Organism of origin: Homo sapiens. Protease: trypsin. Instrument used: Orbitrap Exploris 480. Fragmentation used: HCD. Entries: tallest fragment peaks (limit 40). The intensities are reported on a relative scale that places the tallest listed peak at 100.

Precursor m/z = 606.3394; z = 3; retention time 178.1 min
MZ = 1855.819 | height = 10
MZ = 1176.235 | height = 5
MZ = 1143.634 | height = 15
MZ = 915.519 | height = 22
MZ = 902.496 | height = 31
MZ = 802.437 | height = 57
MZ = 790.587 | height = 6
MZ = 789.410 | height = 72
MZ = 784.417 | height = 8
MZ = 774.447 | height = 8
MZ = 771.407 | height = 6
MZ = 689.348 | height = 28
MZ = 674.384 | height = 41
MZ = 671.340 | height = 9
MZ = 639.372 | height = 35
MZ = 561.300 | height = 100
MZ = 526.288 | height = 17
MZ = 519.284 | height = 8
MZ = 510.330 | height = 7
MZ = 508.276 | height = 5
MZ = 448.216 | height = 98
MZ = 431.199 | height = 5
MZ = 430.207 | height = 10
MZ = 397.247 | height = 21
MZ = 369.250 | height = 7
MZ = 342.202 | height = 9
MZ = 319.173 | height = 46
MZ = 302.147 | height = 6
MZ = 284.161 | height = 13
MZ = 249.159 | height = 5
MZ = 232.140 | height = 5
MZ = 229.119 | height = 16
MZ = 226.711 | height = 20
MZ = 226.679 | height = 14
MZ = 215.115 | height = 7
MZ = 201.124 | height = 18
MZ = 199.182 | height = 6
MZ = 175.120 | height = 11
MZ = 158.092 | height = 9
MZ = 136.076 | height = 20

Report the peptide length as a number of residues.
A total of 16 residues.

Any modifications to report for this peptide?
No, none to report.

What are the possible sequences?
IPSVIEYILDLLESGR
P(correct): 0.98

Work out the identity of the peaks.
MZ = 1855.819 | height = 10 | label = ?
MZ = 1176.235 | height = 5 | label = ?
MZ = 1143.634 | height = 15 | label = b10+
MZ = 915.519 | height = 22 | label = b8+
MZ = 902.496 | height = 31 | label = y8+
MZ = 802.437 | height = 57 | label = b7+
MZ = 790.587 | height = 6 | label = ?
MZ = 789.410 | height = 72 | label = y7+
MZ = 784.417 | height = 8 | label = ?
MZ = 774.447 | height = 8 | label = ?
MZ = 771.407 | height = 6 | label = y7-H2O+
MZ = 689.348 | height = 28 | label = internal-PSVIEY
MZ = 674.384 | height = 41 | label = y6+
MZ = 671.340 | height = 9 | label = ?
MZ = 639.372 | height = 35 | label = b6+
MZ = 561.300 | height = 100 | label = y5+
MZ = 526.288 | height = 17 | label = internal-PSVIE
MZ = 519.284 | height = 8 | label = internal-IEYI
MZ = 510.330 | height = 7 | label = b5+
MZ = 508.276 | height = 5 | label = ?
MZ = 448.216 | height = 98 | label = y4+
MZ = 431.199 | height = 5 | label = ?
MZ = 430.207 | height = 10 | label = y4-H2O+
MZ = 397.247 | height = 21 | label = b4+
MZ = 369.250 | height = 7 | label = a4+
MZ = 342.202 | height = 9 | label = internal-VIE
MZ = 319.173 | height = 46 | label = y3+
MZ = 302.147 | height = 6 | label = y3-NH3+
MZ = 284.161 | height = 13 | label = internal-PSV
MZ = 249.159 | height = 5 | label = ?
MZ = 232.140 | height = 5 | label = y2+
MZ = 229.119 | height = 16 | label = internal-LD
MZ = 226.711 | height = 20 | label = ?
MZ = 226.679 | height = 14 | label = ?
MZ = 215.115 | height = 7 | label = y2-NH3+
MZ = 201.124 | height = 18 | label = internal-LD-CO
MZ = 199.182 | height = 6 | label = ?
MZ = 175.120 | height = 11 | label = y1+
MZ = 158.092 | height = 9 | label = y1-NH3+
MZ = 136.076 | height = 20 | label = imm(Y)

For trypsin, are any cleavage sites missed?
No, none.

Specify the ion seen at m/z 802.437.
The m/z 802.437 peak is b7+, meaning the first 7 residues (IPSVIEY), charge 1+.

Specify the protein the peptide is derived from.
SWI/SNF-related matrix-associated actin-dependent regulator of chromatin subfamily A-like protein 1 (SMARCAL1, Q9NZC9), residues 710 to 725.